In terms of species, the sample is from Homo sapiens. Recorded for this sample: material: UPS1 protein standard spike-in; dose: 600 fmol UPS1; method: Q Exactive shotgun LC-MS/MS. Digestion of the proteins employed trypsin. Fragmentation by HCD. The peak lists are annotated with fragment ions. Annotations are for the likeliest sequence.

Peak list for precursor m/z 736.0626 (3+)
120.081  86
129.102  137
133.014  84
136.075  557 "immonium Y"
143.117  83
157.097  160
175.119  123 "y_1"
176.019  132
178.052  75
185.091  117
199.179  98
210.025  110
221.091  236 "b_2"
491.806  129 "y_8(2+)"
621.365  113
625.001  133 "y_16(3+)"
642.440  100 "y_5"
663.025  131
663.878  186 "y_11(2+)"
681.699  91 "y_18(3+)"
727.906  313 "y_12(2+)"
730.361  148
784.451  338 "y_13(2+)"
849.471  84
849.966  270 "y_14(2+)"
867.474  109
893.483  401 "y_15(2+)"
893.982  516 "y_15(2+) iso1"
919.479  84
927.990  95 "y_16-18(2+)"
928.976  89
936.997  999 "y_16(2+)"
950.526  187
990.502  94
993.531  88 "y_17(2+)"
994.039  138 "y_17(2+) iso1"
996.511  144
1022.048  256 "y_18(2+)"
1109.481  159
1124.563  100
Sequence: YGISSMIQSQEKPDRVLVR, 0.99
Modified residues: none
Molecular formula: C95H160N28O30S
Taxon: Homo sapiens
Precursor neutral mass: 2205.166 Da